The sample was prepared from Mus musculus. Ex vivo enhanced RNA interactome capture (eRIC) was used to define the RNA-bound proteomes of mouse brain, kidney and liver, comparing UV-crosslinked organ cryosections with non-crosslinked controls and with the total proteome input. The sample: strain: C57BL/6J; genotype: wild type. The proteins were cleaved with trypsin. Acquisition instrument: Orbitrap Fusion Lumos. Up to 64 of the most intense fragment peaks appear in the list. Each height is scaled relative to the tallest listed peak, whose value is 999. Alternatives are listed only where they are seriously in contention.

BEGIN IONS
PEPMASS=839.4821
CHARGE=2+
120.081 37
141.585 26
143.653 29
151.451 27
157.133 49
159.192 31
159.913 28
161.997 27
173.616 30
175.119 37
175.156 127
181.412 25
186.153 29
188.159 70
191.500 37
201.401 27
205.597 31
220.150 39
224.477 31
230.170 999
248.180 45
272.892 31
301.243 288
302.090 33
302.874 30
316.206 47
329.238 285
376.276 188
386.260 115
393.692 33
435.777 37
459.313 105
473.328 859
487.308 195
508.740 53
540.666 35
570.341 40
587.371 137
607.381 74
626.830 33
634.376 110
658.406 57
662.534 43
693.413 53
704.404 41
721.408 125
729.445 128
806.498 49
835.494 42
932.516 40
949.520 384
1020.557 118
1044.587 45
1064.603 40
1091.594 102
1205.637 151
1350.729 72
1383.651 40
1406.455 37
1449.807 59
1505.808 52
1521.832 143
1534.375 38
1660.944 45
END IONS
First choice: (+229.16)-VGTFSLDAANPK(+229.16) [99%]
Mods: a TMT 6/10/11-plex tag on the N-terminus and a TMT 6/10/11-plex tag on K12 | Chemical formula: C70[13C]8H126N16[15N]2O22 | Calculated monoisotopic mass: 1676.9503 Da | Error: -0.4 ppm | Explained intensity: 71% | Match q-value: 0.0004 | Taxon: Mus musculus
What each peak is: imm F 120.08; tag ion 230.17; a1 301.24; b1 329.24; y1 376.28; b2 386.26; a3 459.31; y2 473.33; b3 487.31; y3-NH3 570.34; y3 587.37; b4 634.38; y4 658.41; a5 693.41; b5 721.41; y5 729.45; b7 949.52; b8 1020.56; y8 1044.59; b9 1091.59; b10 1205.64